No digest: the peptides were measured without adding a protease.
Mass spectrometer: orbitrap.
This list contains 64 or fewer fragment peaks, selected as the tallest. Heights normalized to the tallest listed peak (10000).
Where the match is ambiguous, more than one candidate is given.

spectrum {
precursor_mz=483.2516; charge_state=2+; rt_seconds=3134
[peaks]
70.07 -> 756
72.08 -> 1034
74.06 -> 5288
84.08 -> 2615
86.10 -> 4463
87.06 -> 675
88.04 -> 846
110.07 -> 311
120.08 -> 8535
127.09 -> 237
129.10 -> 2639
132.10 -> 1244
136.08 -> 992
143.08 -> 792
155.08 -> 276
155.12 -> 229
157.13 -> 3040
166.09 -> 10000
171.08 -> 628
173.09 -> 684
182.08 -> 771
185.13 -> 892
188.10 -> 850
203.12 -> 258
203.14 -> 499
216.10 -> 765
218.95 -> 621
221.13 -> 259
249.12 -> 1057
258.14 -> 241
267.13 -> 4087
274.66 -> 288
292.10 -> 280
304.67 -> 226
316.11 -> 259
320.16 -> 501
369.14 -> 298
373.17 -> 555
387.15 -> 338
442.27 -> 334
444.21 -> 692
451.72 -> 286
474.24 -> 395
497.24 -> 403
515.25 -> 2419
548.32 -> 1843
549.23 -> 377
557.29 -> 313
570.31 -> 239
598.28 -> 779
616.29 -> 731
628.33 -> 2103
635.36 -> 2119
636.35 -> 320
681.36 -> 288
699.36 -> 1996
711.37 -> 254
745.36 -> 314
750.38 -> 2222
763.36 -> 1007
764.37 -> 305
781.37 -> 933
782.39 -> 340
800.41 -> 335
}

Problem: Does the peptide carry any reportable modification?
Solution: None to report.

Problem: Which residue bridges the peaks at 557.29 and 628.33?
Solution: The distance between the peaks is 71.04, which fits the residue mass of alanine (A), 71.04.

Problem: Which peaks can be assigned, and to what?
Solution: 166.09 (y1), 267.13 (y2), 781.37 (y7), 185.13 (b2), 442.27 (b4), 557.29 (b5), 628.33 (b6), 699.36 (b7), 800.41 (b8), 249.12 (y2-H2O), 320.16 (y3-H2O), 763.36 (y7-H2O), 681.36 (b7-H2O), 157.13 (a2), 474.24 (p-H2O^2), 143.08 (internal-AA), 155.08 (internal-AT-H2O), 173.09 (internal-AT), 258.14 (internal-KE), 316.11 (internal-EDA), 373.17 (internal-KED), 387.15 (internal-EDAA), 444.21 (internal-KEDA), 74.06 (imm T), 84.08 (imm K-NH3), 86.10 (imm L/I), 88.04 (imm D), 120.08 (imm F)

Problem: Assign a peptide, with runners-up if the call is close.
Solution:
1. ALKEDAATF	99%

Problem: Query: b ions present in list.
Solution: b2, b4, b5, b6, b7 and b8.

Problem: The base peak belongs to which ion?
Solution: The peak at m/z 166.09 is y1: the last residue (F), charge 1+.

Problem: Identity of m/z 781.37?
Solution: Peak at m/z 781.37, assigned y7: the last 7 residues (KEDAATF), charge 1+.

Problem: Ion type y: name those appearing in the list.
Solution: y1, y2 and y7.